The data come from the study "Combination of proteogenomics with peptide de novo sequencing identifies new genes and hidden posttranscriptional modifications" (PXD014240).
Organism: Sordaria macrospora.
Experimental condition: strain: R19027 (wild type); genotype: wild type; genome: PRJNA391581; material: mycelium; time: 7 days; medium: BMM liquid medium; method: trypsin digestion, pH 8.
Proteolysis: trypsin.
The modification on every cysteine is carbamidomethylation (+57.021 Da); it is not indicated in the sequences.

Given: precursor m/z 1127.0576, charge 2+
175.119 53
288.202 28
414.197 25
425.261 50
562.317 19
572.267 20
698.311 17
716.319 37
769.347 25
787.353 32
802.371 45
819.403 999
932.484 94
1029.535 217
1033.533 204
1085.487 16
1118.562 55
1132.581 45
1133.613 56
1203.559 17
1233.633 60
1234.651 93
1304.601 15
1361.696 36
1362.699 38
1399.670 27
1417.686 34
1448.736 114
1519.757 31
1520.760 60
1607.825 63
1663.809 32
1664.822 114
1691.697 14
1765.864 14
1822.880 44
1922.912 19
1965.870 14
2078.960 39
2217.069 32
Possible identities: {"ATGTTGTGSASQTVTIPCHHIR": "almost certain"}
Theoretical neutral mass: 2252.0968 Da; Intensity explained: 73%; Bonds covered: 14 of 21; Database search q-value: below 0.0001; Residues whose order the peaks leave open: A1-T4, T5-T7, G8-S9, P17-C18
Fragment ions:
819.403	y6
1033.533	y8
1448.736	y12
932.484	y7
1233.633	y10
1118.562	precursor-17(2+)
175.119	y1
425.261	y3
1132.581	y9
802.371	y6-17
2078.960	b21
1362.699	y11+i
716.319	b9-18
1361.696	y11
1417.686	b16-17
787.353	b10-18
1663.809	y15
1519.757	y13
288.202	y2
414.197	b5-18
572.267	b7-18
562.317	y4
1922.912	y18
1203.559	b14-17
1304.601	b15-17
1965.870	b20